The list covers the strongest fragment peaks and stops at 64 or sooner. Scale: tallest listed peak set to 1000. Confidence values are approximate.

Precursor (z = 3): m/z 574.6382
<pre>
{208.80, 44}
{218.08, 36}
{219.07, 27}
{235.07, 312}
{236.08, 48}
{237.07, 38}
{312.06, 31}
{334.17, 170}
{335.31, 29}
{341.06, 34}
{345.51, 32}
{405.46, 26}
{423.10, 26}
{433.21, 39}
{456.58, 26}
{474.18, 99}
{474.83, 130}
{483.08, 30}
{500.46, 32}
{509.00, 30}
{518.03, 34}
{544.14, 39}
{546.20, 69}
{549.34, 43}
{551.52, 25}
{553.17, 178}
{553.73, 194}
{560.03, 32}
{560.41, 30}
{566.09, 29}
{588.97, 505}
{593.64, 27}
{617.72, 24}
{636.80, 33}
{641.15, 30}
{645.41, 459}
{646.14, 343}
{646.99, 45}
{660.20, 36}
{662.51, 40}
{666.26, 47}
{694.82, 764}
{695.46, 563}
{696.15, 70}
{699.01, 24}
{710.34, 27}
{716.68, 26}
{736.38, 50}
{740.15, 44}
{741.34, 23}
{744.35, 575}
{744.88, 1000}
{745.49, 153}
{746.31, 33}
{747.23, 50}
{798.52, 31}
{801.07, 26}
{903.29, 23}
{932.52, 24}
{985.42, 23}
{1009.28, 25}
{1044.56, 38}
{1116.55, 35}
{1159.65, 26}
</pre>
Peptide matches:
1. SM[+15.9949]VVIGGDREIGFVAR - 99%
Mods: oxidation on M2
Formula: C74H124N22O23S
Precursor error: -0.2 ppm
Cleavages seen: 8 of 15
Precursor neutral mass: 1720.893 Da
Order taken from the database: S1-M2, G7-D8, R9-E10, G12-R16
Identified fragments: 235.07 (b2), 334.17 (b3), 433.21 (b4), 474.18 (y8²⁺), 549.34 (y5), 560.41 (y10²⁺), 588.97 (y11²⁺), 645.41 (y12²⁺), 662.51 (y6), 694.82 (y13²⁺), 744.88 (y14²⁺), 1044.56 (y9-H2O), 1159.65 (y11-NH3)

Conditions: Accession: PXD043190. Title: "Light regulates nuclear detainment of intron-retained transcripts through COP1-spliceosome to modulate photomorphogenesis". This one is from Arabidopsis thaliana. Sample details: genotype: DCS5 overexpression (YFP tag); treatment: immunoprecipitation bait DCS5 (YFP tag). Enzyme used for proteolysis: trypsin. The measurements used Orbitrap Fusion as the mass spectrometer and HCD for fragmentation. Low-resolution MS/MS; allow 0.5 m/z on fragment masses.